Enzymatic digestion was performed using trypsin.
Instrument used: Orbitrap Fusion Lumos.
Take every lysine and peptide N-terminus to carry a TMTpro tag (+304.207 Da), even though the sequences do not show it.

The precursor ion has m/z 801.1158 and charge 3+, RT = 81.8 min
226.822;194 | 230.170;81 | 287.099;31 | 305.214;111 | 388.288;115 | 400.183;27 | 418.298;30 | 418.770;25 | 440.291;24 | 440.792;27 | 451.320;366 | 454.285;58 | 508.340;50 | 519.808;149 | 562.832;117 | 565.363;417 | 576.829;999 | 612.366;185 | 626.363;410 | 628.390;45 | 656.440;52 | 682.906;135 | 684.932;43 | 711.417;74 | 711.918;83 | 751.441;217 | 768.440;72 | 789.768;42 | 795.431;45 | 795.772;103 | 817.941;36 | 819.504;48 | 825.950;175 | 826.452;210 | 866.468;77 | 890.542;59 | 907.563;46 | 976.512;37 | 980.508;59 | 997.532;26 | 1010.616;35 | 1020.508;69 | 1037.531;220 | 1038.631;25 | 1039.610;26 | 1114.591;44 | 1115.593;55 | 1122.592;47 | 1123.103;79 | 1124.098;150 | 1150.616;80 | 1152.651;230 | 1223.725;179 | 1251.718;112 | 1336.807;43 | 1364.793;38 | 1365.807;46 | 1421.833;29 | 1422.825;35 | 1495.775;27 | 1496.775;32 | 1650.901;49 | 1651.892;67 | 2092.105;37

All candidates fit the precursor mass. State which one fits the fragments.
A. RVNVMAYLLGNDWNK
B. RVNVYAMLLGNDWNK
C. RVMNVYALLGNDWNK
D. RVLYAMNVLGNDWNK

Choice D (RVLYAMNVLGNDWNK). Per candidate, the matched b and y ions number 16 for A, 16 for B, 16 for C and 22 for D.

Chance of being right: 0.99
Fragment assignments: 576.829: b7++, 565.363: y2, 626.363: b8++, 451.320: y1, 1152.651: b7, 1037.531: y6, 751.441: y3, 826.452: b12++ isotope, 1223.725: a8, 825.950: b12++, 519.808: b6++, 682.906: b9++, 1251.718: b8, 305.214: intact tag, 711.918: b10++ isotope, 1150.616: y7, 866.468: y4, 711.417: b10++, 768.440: b11++, 1020.508: y6-NH3, 1651.892: b12 isotope, 890.542: b5-NH3, 980.508: y5, 454.285: b5++, 656.440: b3-NH3, 1650.901: b12, 819.504: b4-NH3, 907.563: b5, 1365.807: b9 isotope, 1336.807: a9, 1364.793: b9, 1422.825: b10 isotope, 287.099: int GND, 1421.833: b10, 400.183: int LGND, 418.770: b4++